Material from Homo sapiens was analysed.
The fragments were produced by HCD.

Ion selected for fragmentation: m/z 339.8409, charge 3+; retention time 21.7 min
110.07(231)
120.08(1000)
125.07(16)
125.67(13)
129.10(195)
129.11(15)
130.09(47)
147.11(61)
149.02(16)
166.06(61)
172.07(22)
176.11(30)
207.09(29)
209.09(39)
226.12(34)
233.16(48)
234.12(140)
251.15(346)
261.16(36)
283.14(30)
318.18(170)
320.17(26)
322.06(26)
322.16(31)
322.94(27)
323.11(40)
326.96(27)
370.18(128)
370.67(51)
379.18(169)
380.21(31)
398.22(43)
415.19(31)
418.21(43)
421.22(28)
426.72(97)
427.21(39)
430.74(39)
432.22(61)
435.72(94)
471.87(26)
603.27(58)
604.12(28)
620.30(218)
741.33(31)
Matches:
1) FLHSTNGNK: 0.99
Chemical formula: C44H68N14O14
Monoisotopic mass: 1016.5039 Da
Mass error: -3.0 ppm
Explained intensity: 83%
Bonds covered: 7 of 8
Protein: Ceramide transfer protein (CERT1, Q9Y5P4)
Position in protein: 216-224
Residues whose order the peaks leave open: S4-T5
Ion assignments:
- 110.07: imm. H
- 120.08: imm. F
- 129.10: y1-H2O
- 130.09: y1-NH3
- 147.11: y1
- 172.07: int(NG)
- 233.16: a2
- 234.12: b4-H2O++
- 251.15: int(LH)
- 261.16: b2
- 318.18: y3
- 370.18: b7-H2O++
- 370.67: b7-NH3++
- 379.18: b7++
- 380.21: b3-H2O
- 398.22: b3
- 415.19: y4-NH3
- 426.72: y8-H2O++
- 427.21: y8-NH3++
- 432.22: y4
- 435.72: y8++
- 603.27: y6-NH3
- 620.30: y6